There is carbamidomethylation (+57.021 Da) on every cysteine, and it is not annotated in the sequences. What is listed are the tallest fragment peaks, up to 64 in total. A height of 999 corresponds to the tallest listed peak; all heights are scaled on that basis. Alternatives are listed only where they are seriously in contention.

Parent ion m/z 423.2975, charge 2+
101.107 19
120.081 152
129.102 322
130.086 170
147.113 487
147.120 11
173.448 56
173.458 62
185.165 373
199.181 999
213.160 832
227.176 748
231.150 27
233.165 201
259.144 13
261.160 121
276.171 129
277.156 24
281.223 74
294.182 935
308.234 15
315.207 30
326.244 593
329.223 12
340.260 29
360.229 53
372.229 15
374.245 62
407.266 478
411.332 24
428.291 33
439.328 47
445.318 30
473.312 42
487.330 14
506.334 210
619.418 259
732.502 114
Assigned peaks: y1 147.113; y2 294.182; y3 407.266; y4 506.334; y5 619.418; y6 732.502; b2 227.176; b3 340.260; b4 439.328; y1-H2O 129.102; y1-NH3 130.086; y2-H2O 276.171; y2-NH3 277.156; a2 199.181; a4 411.332; internal LV-CO 185.165; internal LV 213.160; internal LF-CO 233.165; internal LF 261.160; internal ILV 326.244; internal VLF 360.229; internal LVLF 473.312; immonium K 101.107; immonium F 120.081
Proposed peptide: IILVLFK, probability 70% / ILLVLFK, probability 25%
I/L variants: identical fragment masses.
Neutral mass: 844.580 Da

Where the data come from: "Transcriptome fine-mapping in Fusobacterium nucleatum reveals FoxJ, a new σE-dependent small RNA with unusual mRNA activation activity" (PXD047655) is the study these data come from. Sample organism: Fusobacterium nucleatum subsp. nucleatum ATCC 23726. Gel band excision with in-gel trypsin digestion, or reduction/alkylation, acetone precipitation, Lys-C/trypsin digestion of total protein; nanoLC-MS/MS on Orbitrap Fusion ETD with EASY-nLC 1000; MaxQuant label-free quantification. Sample conditions: strain: ATCC 23726; material: cells; genome: NZ_CP028109.1. Proteolysis was carried out with trypsin. Setup: Orbitrap Fusion, HCD.